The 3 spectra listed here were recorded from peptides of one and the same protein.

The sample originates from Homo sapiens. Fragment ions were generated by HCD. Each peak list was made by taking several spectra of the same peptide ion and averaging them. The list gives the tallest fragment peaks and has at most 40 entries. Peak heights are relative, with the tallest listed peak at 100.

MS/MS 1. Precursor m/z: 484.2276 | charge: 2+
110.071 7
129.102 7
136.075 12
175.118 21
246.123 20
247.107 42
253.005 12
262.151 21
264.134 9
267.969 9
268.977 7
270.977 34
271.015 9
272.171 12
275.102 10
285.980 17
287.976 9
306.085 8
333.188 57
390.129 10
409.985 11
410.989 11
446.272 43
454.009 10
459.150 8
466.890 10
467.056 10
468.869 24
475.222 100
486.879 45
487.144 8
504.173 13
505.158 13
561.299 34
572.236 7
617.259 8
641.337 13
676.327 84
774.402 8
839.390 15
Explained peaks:
175.118 → y(1)
262.151 → y(2)
333.188 → y(3)
446.272 → y(4)
561.299 → y(5)
676.327 → y(6)
839.390 → y(7)
275.102 → b(2)-NH3
390.129 → b(3)-NH3
504.173 → b(4)-H2O
505.158 → b(4)-NH3
617.259 → b(5)-H2O
264.134 → a(2)
475.222 → precursor-H2O++
136.075 → imm. Y
Assignment: QYDDIASR (confident, 99%)

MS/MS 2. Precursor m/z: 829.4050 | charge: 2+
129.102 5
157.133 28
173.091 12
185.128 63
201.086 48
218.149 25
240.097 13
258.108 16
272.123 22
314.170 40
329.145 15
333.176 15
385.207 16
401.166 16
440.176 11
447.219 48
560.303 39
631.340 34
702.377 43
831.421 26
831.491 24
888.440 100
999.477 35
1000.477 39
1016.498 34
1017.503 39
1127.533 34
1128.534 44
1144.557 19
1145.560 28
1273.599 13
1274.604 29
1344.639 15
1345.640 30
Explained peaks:
218.149 → y(2)
333.176 → y(3)
447.219 → y(4)
560.303 → y(5)
631.340 → y(6)
702.377 → y(7)
831.421 → y(8)
888.440 → y(9)
1016.498 → y(10)
1144.557 → y(11)
1273.599 → y(12)
1344.639 → y(13)
185.128 → b(2)
314.170 → b(3)
385.207 → b(4)
129.102 → y(1)-H2O
999.477 → y(10)-NH3
1127.533 → y(11)-NH3
157.133 → a(2)
173.091 → int. AE-CO
201.086 → int. AE
240.097 → int. EQ-H2O
258.108 → int. EQ
272.123 → int. AEA
329.145 → int. AEQ
401.166 → int. AEAE
1000.477 → y(10)-NH3 M+1
1017.503 → y(10) M+1
1128.534 → y(11)-NH3 M+1
Assignment: IAEAEQQGEAALNDAK (confident, 99%)

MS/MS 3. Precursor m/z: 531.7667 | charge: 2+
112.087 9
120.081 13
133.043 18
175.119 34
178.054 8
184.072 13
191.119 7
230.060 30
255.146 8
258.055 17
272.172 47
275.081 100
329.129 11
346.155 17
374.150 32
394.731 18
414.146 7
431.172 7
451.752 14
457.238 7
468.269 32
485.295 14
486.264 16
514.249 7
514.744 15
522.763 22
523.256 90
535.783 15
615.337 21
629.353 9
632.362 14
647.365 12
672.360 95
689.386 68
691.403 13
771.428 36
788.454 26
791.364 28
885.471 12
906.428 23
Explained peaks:
175.119 → y(1)
272.172 → y(2)
485.295 → y(4)
632.362 → y(5)
689.386 → y(6)
788.454 → y(7)
394.731 → y(7)++
451.752 → y(8)++
275.081 → b(2)
374.150 → b(3)
431.172 → b(4)
791.364 → b(7)
255.146 → y(2)-NH3
468.269 → y(4)-NH3
615.337 → y(5)-NH3
672.360 → y(6)-NH3
771.428 → y(7)-NH3
885.471 → y(8)-NH3
258.055 → b(2)-NH3
414.146 → b(4)-NH3
133.043 → a(1)
346.155 → a(3)
522.763 → precursor-H2O++
523.256 → precursor-NH3++
112.087 → imm. R-NH3
120.081 → imm. F
Assignment: C(+57.02)NVGFGRPR (confident, 99%)

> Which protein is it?
Keratin, type II cuticular Hb2 (KRT82, Q9NSB4).

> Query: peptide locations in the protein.
CNVGFGRPR (58-66), QYDDIASR (295-302), IAEAEQQGEAALNDAK (364-379).

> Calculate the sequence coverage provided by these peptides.
In residues: 33 of 513, or 6%.